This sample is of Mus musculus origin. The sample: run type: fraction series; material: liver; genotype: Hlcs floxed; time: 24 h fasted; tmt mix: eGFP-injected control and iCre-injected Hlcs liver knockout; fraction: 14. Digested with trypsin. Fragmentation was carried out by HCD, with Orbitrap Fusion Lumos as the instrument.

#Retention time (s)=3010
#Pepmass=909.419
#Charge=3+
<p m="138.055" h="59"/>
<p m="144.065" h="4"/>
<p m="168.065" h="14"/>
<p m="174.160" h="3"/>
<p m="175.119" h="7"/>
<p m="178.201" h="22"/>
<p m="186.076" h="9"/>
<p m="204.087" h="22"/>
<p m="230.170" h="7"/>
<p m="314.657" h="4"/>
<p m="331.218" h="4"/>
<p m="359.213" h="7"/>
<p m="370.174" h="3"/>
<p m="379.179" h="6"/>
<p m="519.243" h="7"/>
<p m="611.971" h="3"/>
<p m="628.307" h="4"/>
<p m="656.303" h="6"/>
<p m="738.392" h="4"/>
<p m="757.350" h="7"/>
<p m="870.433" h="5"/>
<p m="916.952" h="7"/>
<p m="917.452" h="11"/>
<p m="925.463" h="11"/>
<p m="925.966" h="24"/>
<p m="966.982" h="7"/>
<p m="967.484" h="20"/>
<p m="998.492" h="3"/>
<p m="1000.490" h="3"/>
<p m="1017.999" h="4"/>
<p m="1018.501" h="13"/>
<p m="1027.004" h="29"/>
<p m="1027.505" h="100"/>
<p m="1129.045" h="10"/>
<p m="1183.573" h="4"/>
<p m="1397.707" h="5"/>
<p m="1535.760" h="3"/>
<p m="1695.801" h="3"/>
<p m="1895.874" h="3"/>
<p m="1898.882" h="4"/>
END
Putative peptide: [TMT6plex]-EC[Carbamidomethyl]HTIQNYTLWR carrying about 876 Da of N-glycan of unsettled composition
Estimated probability: 90%
Precursor neutral mass: 2725.235 Da
Peak labels: 138.06 = ox HexNAc fragment, 144.07 = ox HexNAc fragment, 168.07 = ox HexNAc-2H2O, 175.12 = y1, 186.08 = ox HexNAc-H2O, 204.09 = ox HexNAc, 230.17 = cleaved tag, 331.22 = a1, 359.21 = b1, 370.17 = b4-18^2, 379.18 = b4^2, 519.24 = b2, 628.31 = a3, 656.30 = b3, 738.39 = y5, 757.35 = b4, 870.43 = b5, 925.46 = Y0^2, 925.97 = Y0^2 13C, 998.49 = b6, 1027.00 = Y1^2